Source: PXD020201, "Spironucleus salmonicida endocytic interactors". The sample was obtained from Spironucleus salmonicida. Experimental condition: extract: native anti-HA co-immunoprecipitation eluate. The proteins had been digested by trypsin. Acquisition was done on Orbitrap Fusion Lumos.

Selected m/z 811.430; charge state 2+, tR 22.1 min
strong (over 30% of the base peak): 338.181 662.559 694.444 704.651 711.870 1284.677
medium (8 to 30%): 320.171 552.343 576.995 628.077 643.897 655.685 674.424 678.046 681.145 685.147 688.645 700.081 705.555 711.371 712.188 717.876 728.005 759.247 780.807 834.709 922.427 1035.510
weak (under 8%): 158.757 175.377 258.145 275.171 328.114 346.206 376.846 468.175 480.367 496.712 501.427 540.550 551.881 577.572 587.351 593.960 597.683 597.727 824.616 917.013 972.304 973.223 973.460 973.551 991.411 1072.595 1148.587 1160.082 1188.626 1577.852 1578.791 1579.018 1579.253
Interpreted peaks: 258.145 is y2-NH3 | 275.171 is y2 | 320.171 is b3-H2O | 328.114 is int PDD | 338.181 is b3 | 346.206 is y3 | 587.351 is y5 | 711.371 is y13 2+ | 711.870 is y13 2+ 13C | 922.427 is b9 | 1035.510 is b10 | 1072.595 is y10 | 1148.587 is b11 | 1284.677 is y12
Top candidate: SIHPDDSAVILQAQK, probability 0.99
Molecular formula: C70H116N20O24 | Monoisotopic mass: 1620.8471 Da | Share of listed intensity explained: 34% | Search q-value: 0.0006 | Neutral mass: 1620.845 Da | Stretches of unproven order: S1-I2, P4-D5, D6-V9, Q14-K15